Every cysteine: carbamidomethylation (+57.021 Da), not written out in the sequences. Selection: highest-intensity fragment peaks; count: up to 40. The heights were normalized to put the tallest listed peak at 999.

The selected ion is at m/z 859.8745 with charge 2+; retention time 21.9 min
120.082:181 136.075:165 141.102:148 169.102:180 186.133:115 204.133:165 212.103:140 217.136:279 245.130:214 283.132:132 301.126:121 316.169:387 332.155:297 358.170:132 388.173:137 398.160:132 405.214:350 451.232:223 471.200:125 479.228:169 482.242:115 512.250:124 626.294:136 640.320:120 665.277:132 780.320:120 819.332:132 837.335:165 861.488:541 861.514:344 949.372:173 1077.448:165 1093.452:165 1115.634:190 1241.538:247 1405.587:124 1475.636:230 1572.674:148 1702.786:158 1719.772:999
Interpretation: FPAYFQQGDMESNGK
Confidence: high
Modifications: none; Molecular formula: C76H107N19O25S; Precursor error: -3.6 ppm; Cleavages seen: 8 of 14; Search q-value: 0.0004
What each peak is: [(120.082, "Imm-F"), (136.075, "Imm-Y"), (204.133, "y2"), (217.136, "a2"), (245.130, "b2"), (316.169, "b3"), (405.214, "y4"), (451.232, "a4"), (479.228, "b4"), (626.294, "b5"), (780.320, "y7"), (819.332, "y8-H2O"), (837.335, "y8"), (1093.452, "y10")]

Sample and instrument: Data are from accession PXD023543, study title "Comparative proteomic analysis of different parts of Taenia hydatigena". Sample: Taenia hydatigena. The protease used was trypsin. The instrument was TripleTOF 5600.